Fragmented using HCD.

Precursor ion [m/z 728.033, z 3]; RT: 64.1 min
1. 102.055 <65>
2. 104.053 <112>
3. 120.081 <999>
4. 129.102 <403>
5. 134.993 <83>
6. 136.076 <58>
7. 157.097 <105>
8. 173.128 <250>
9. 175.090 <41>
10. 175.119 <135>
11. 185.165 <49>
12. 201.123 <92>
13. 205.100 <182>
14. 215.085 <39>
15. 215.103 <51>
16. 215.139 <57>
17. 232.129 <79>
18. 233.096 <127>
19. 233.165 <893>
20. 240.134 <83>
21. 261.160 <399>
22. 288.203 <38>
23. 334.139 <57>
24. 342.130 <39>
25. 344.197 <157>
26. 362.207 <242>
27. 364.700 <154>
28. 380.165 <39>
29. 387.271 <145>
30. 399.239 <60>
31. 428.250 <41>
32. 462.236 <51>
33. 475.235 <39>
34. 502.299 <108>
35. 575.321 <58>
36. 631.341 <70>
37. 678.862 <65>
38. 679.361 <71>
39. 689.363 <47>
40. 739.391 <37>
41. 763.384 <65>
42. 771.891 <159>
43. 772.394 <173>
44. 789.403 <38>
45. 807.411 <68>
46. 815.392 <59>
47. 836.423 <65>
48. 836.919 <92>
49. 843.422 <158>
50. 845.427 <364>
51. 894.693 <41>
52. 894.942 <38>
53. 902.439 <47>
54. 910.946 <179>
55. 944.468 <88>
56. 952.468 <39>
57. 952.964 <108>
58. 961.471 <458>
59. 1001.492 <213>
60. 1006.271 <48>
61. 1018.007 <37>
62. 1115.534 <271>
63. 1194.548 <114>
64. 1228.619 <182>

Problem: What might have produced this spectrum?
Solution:
#1 FLTMFGEKLNGTDPEDVIR (99%)

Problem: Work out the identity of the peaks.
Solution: {"imm(E)": 102.055, "imm(M)": 104.053, "imm(F)": 120.081, "y1": 175.119, "int. TM-CO": 205.100, "int. TM-H2O": 215.085, "int. DV": 215.103, "int. LT": 215.139, "int. TM": 233.096, "a2": 233.165, "b2": 261.160, "y2": 288.203, "int. FGE": 334.139, "int. DPE": 342.130, "b3-H2O": 344.197, "b3": 362.207, "y6 2+": 364.700, "int. TMF": 380.165, "y3": 387.271, "int. GEKL": 428.250, "int. FGEK": 462.236, "b4-H2O": 475.235, "y4": 502.299, "y5": 631.341, "y12 2+": 678.862, "y12 2+ 13C": 679.361, "y14-NH3 2+": 763.384, "y14 2+": 771.891, "y14 2+ 13C": 772.394, "y15-H2O 2+": 836.423, "y15-NH3 2+": 836.919, "y7": 843.422, "y15 2+": 845.427, "y16-NH3 2+": 902.439, "y16 2+": 910.946, "y8": 944.468, "y17-H2O 2+": 952.468, "y17-NH3 2+": 952.964, "y17 2+": 961.471, "y9": 1001.492, "y18 2+": 1018.007, "y10": 1115.534, "y11": 1228.619}